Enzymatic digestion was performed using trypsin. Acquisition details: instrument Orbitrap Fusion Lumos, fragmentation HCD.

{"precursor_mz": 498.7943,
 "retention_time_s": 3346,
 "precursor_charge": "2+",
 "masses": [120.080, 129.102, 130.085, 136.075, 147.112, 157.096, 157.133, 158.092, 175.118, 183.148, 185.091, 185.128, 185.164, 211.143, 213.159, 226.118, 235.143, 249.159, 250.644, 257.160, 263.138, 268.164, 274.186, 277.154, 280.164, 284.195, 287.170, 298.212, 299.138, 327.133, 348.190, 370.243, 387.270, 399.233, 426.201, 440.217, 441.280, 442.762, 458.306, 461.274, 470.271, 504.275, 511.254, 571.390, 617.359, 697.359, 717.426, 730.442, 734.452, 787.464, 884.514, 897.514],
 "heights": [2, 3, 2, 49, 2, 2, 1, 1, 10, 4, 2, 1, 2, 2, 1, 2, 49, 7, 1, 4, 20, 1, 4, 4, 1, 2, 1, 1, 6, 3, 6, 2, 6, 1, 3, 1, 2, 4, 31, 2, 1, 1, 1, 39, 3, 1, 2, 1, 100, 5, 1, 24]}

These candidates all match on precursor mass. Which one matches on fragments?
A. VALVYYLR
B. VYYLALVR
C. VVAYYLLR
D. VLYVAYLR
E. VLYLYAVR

It's B: VYYLALVR. b and y ions matched: 3 for A, 9 for B, 2 for C, 3 for D and 4 for E.

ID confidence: near certain, 99%
Annotation: 175.118 y1 | 274.186 y2 | 387.270 y3 | 458.306 y4 | 571.390 y5 | 734.452 y6 | 897.514 y7 | 263.138 b2 | 426.201 b3 | 158.092 y1-NH3 | 257.160 y2-NH3 | 370.243 y3-NH3 | 441.280 y4-NH3 | 717.426 y6-NH3 | 235.143 a2 | 157.133 internal LA-CO | 185.128 internal LA | 185.164 internal LV-CO | 213.159 internal LV | 249.159 internal YL-CO | 277.154 internal YL | 284.195 internal ALV | 298.212 internal LAL | 299.138 internal YY-CO | 327.133 internal YY | 348.190 internal YLA | 440.217 internal YYL | 461.274 internal YLAL | 511.254 internal YYLA | 136.075 Y immonium